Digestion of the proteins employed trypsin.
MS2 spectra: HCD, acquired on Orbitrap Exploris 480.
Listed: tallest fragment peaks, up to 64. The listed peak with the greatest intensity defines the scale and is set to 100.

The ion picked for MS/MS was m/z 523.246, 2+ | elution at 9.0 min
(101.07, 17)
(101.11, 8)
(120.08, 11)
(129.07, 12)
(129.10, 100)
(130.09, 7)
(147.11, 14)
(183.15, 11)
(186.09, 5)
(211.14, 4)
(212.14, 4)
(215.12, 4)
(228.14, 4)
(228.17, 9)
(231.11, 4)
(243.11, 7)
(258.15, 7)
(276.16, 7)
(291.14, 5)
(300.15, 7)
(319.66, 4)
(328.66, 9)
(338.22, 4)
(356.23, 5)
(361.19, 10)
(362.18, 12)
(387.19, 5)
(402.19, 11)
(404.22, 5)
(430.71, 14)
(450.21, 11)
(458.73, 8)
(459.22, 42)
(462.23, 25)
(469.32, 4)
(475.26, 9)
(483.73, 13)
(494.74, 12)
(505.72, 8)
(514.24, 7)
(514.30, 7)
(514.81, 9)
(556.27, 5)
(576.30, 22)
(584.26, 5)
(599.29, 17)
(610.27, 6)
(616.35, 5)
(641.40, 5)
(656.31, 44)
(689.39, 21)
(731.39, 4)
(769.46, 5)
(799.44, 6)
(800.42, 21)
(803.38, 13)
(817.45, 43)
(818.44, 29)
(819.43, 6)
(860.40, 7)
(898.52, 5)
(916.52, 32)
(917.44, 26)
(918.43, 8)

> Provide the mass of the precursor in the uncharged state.
By the relation M = (m/z − 1.00728) × 2, M is 1044.477 Da.

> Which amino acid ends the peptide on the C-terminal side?
That is glutamate (E).

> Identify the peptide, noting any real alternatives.
- GAGGFGHTGRE (99%)

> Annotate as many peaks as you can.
{"y6": 656.31, "y9(2+)": 459.22, "y4": 462.23, "a2": 101.07, "y5": 599.29, "y8(2+)": 430.71, "y7": 803.38, "b2": 129.07, "y10(2+)": 494.74, "immonium F": 120.08, "y9-H2O(2+)": 450.21, "y7(2+)": 402.19, "y3": 361.19, "y6(2+)": 328.66, "b4": 243.11, "parent-H2O(2+)": 514.24, "y8": 860.40, "y5(2+)": 300.15, "a7": 556.27, "b7": 584.26, "b3": 186.09, "y5-H2O(2+)": 291.14, "y6-H2O(2+)": 319.66, "a4": 215.12}
Likely co-fragmented peptide: KVQITAQEK (2+, m/z 522.81): y1 147.11, b2 228.17, y2 276.16, b3 356.23, y3 404.22, b4 469.32, y4 475.26, y5 576.30, b6 641.40, y6 689.39, b7 769.46, y7 817.45, y8 916.52